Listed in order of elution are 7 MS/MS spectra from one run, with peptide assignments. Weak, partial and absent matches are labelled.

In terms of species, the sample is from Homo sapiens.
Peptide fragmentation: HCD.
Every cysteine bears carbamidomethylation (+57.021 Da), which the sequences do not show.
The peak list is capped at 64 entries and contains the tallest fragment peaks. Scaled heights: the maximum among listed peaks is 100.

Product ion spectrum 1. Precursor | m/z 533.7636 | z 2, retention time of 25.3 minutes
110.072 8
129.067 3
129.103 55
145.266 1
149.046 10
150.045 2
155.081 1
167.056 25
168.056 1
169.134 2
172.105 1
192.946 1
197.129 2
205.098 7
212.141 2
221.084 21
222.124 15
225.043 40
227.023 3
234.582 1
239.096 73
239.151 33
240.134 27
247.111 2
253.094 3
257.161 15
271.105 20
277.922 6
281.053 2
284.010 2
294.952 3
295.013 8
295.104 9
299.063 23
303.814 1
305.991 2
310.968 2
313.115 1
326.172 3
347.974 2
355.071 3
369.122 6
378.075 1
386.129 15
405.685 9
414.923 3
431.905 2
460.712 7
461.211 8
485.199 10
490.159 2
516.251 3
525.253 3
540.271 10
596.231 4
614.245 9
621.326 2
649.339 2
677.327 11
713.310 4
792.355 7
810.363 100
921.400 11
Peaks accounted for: y2 +HD 271.105 | y3 +D 386.129 | y4 +V 485.199 | y5 +E 614.245 | y6 +V 713.310 | y7 +P 810.363 | y7²⁺ 405.685 | b2 +KQ 257.161 | y2-H2O 253.094 | y5-H2O 596.231 | y7-H2O 792.355 | y8-NH3 921.400 | y8-H2O²⁺ 460.712 | b2-H2O 239.151 | b2-NH3 240.134 | p-NH3²⁺ 525.253 | internal PV-CO 169.134 | internal PV 197.129 | internal PVE 326.172 | internal PVEVDH 677.327 | immonium H 110.072 | y8-H2O²⁺ 13C 461.211
Call: KQPVEVDHD [confident, 99%]

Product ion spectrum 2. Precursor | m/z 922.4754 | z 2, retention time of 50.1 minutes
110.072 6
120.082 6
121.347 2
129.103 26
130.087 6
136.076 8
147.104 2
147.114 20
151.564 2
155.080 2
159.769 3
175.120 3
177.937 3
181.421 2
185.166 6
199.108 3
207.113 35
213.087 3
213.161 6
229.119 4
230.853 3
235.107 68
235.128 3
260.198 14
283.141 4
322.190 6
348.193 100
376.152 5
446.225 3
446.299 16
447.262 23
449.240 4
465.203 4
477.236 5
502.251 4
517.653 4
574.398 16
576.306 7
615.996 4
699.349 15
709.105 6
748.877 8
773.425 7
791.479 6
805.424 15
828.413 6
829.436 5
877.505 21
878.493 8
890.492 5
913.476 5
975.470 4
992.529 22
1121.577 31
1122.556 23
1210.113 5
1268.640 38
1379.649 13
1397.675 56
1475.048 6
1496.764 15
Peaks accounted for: y1 +K 147.114 | y2 +I 260.198 | y4 +SV 446.299 | y5 +K 574.398 | y8 +STD 877.505 | y9 +D 992.529 | y10 +E 1121.577 | y11 +F 1268.640 | y12 +E 1397.675 | y12²⁺ 699.349 | y13 +V 1496.764 | y13²⁺ 748.877 | y14²⁺ +L 805.424 | b2 +SF 235.107 | b3 +L 348.193 | b4 +V 447.262 | b5 +E 576.306 | y1-H2O 129.103 | y1-NH3 130.087 | a2 207.113 | p-H2O²⁺ 913.476 | internal LV-CO 185.166 | internal LV 213.161 | internal VE 229.119 | immonium F 120.082
Call: SFLVEFEDSTDKSVIK [confident, 99%]

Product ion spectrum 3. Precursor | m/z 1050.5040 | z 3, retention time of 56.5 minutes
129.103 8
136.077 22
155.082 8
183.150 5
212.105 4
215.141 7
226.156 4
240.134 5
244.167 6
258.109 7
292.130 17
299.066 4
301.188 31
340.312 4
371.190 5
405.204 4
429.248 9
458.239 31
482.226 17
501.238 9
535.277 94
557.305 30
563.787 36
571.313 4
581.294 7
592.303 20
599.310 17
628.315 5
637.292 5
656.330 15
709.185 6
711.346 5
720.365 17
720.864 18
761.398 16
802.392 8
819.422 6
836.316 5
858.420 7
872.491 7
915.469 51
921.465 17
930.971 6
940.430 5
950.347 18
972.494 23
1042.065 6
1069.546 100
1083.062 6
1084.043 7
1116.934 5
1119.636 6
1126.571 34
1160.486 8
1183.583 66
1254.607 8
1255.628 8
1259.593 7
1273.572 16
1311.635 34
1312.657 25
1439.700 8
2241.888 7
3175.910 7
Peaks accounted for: y5 557.305 | b2 +GP 155.082 | b3 +G 212.105 | y27-H2O²⁺ 1311.635 | b10-H2O 802.392 | immonium Y 136.077
Call: GPGSGGPGPRVYFQSPPGAAGEGPGGADDEGPVR [possible, 60%]; alternatively none of these [possible, 40%]

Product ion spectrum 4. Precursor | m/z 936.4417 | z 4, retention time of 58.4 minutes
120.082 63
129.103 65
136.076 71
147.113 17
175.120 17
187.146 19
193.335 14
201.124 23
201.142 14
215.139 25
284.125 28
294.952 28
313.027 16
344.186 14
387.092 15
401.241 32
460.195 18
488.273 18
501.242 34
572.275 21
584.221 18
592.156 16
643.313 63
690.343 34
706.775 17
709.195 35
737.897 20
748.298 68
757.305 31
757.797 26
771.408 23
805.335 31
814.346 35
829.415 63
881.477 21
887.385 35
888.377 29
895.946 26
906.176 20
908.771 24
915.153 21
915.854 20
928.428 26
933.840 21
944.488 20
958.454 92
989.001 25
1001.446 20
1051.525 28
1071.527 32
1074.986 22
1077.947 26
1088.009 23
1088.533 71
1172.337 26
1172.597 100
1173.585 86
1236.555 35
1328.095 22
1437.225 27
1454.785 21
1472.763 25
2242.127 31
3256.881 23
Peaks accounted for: y1 +K 147.113 | y4 +DYF 572.275 | y5 +A 643.313 | y7 +SV 829.415 | y8 +E 958.454 | y9 +I 1071.527 | y10 +T 1172.597 | b12²⁺ 706.775 | b13²⁺ +T 757.305 | b15²⁺ +IF 887.385 | y1-H2O 129.103 | b10-NH3²⁺ 584.221 | b13-H2O²⁺ 748.298 | b14-NH3²⁺ 805.335 | internal TIE 344.186 | immonium F 120.082 | immonium Y 136.076
Call: RHDSEQDNSDNNTIFVQGLGENVTIESVADYFK selected as M+1 [likely, 70%]; alternatively RHDSEQDNSDNNTIFVQ(+0.98)GLGENVTIESVADYFK [unlikely, 15%]; alternatively none of these [unlikely, 15%]

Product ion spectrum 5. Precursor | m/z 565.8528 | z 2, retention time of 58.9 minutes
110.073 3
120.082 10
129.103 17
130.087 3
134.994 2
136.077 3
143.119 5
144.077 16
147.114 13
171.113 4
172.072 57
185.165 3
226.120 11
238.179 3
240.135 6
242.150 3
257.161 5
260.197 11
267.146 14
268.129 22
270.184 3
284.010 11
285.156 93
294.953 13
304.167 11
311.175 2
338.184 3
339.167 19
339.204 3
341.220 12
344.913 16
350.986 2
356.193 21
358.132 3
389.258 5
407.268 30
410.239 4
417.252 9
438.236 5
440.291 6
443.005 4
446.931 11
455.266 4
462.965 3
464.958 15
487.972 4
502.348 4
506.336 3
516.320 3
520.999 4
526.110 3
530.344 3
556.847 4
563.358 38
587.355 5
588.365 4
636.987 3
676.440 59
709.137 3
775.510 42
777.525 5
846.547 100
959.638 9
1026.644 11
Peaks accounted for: y1 +K 147.114 | y2 +L 260.197 | y3 +F 407.268 | y4 +V 506.336 | y5 +G 563.358 | y6 +I 676.440 | y7 +V 775.510 | y8 +A 846.547 | y9 +L 959.638 | b2 +NG 172.072 | b3 +L 285.156 | b4 +A 356.193 | b5 +V 455.266 | y1-H2O 129.103 | y1-NH3 130.087 | y3-H2O 389.258 | b3-H2O 267.146 | b3-NH3 268.129 | b4-H2O 338.184 | b4-NH3 339.167 | b5-NH3 438.236 | a2 144.077 | a3 257.161 | p-H2O²⁺ 556.847 | internal GL-CO 143.119 | internal GL 171.113 | internal GLA 242.150 | internal VIG 270.184 | internal GVF 304.167 | internal GLAV 341.220 | internal IGVF 417.252 | immonium F 120.082
Call: NGLAVIGVFLK [confident, 99%]

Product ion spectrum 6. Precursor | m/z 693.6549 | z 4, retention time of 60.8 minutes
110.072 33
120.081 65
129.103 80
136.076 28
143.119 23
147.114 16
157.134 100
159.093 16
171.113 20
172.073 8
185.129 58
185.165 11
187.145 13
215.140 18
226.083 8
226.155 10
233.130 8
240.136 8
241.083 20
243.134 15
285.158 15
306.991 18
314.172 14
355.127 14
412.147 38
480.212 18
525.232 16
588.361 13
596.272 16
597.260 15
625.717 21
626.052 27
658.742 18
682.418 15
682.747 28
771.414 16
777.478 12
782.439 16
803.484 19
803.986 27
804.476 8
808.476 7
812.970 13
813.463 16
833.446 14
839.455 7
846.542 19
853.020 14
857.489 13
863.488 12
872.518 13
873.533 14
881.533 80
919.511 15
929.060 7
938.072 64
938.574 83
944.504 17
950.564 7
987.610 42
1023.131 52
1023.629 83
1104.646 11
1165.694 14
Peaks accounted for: y1 +K 147.114 | y7 919.511 | y9 +GK 1104.646 | y13²⁺ 803.484 | y14²⁺ +V 853.020 | y15²⁺ +G 881.533 | y16²⁺ +I 938.072 | y16³⁺ 625.717 | y17²⁺ +V 987.610 | y17³⁺ 658.742 | y18²⁺ +A 1023.131 | y18³⁺ 682.418 | b2 +AL 185.129 | b3 +E 314.172 | y1-H2O 129.103 | y15-H2O²⁺ 872.518 | y16-H2O²⁺ 929.060 | b6-H2O 596.272 | b6-NH3 597.260 | a2 157.134 | internal GL-CO 143.119 | internal GL 171.113 | internal NG 172.073 | internal LE-CO 215.140 | internal LE 243.134 | internal NGL 285.158 | immonium H 110.072 | immonium F 120.081 | y16³⁺ 13C 626.052 | y18³⁺ 13C 682.747 | y13²⁺ 13C 803.986 | y16²⁺ 13C 938.574 | y18²⁺ 13C 1023.629
Call: ALEENGLAVIGVFLKLGKHHKELQK [confident, 99%]

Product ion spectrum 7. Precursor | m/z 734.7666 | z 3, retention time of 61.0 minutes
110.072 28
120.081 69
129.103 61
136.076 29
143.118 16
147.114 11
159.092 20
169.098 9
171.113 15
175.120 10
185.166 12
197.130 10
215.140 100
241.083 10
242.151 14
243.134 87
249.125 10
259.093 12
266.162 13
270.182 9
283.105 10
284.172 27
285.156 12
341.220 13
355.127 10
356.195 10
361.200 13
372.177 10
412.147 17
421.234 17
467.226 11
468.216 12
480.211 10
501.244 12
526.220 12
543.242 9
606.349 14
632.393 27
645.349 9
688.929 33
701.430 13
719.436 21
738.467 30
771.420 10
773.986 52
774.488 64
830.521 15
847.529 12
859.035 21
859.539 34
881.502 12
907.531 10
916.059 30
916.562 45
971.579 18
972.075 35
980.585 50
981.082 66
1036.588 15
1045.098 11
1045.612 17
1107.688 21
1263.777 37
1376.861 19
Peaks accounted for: y1 +K 147.114 | y2 +H 284.172 | y3 +H 421.234 | y5 +GK 606.349 | y6 +L 719.436 | y7 +K 847.529 | y9 +FL 1107.688 | y11 +GV 1263.777 | y11²⁺ 632.393 | y12 +I 1376.861 | y12²⁺ 688.929 | y13²⁺ +V 738.467 | y14²⁺ +A 773.986 | y15²⁺ +L 830.521 | y16²⁺ +G 859.035 | y17²⁺ +N 916.059 | y18²⁺ +E 980.585 | y19²⁺ +E 1045.098 | b2 +LE 243.134 | b3 +E 372.177 | b5 +NG 543.242 | y1-H2O 129.103 | y2-H2O 266.162 | y17-NH3²⁺ 907.531 | y18-H2O²⁺ 971.579 | y18-NH3²⁺ 972.075 | y19-NH3²⁺ 1036.588 | b4-H2O 468.216 | b5-NH3 526.220 | a2 215.140 | internal GL-CO 143.118 | internal GL 171.113 | internal EE-H2O 241.083 | internal GLA 242.151 | internal EE 259.093 | internal VIG 270.182 | internal NGL 285.156 | internal GLAV 341.220 | internal NGLA 356.195 | immonium H 110.072 | immonium F 120.081 | y14²⁺ 13C 774.488 | y16²⁺ 13C 859.539 | y17²⁺ 13C 916.562 | y18²⁺ 13C 981.082
Call: LEENGLAVIGVFLKLGKHHK [confident, 99%]